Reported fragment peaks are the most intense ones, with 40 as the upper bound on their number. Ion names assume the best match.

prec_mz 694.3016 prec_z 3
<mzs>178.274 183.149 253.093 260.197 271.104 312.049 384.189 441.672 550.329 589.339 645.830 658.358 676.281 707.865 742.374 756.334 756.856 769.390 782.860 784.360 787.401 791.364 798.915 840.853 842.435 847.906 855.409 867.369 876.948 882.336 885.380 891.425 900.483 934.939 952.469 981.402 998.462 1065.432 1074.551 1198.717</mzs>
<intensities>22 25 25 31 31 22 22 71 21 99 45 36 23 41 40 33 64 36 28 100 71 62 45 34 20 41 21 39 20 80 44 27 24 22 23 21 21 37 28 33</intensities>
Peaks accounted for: 260.197 y2 +LK, 589.339 y5 +PTM, 756.334 y6 +S(+79.97), 885.380 y7 +E, 998.462 y8 +L, 756.856 y13^2, 658.358 y6-H3PO4, 787.401 y7-H3PO4, 867.369 y7-H2O, 900.483 y8-H3PO4, 1074.551 y10-H3PO4, 707.865 y13-H3PO4^2, 791.364 y14-H3PO4^2, 847.906 y15-H3PO4^2, 891.425 y16-H3PO4^2, 934.939 y17-H3PO4^2, 271.104 b4-H2O, 384.189 b5-H2O, 1065.432 b11-H2O
Best match: GGSSLS(+79.97)PDKSSLES(+79.97)PTMLK (fairly high, 90%) / GGSSLS(+79.97)PDKSSLESPT(+79.97)MLK (very low, 10%)
Formula: C80H139N21O37P2S
Intensity explained: 51%
Bonds covered: 6 of 18
Residues whose order the peaks leave open: G1-S6, P7-S11, P15-M17, L18-K19

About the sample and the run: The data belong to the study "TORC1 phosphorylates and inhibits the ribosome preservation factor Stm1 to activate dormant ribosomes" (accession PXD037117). Species listed for the study: Saccharomyces cerevisiae and Homo sapiens. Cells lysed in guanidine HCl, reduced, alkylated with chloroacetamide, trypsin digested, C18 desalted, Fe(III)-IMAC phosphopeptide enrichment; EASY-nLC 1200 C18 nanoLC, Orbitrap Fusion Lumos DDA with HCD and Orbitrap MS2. The sample: extract: phosphopeptides (Fe(III)-IMAC enrichment). The measurements were made on Orbitrap Fusion Lumos.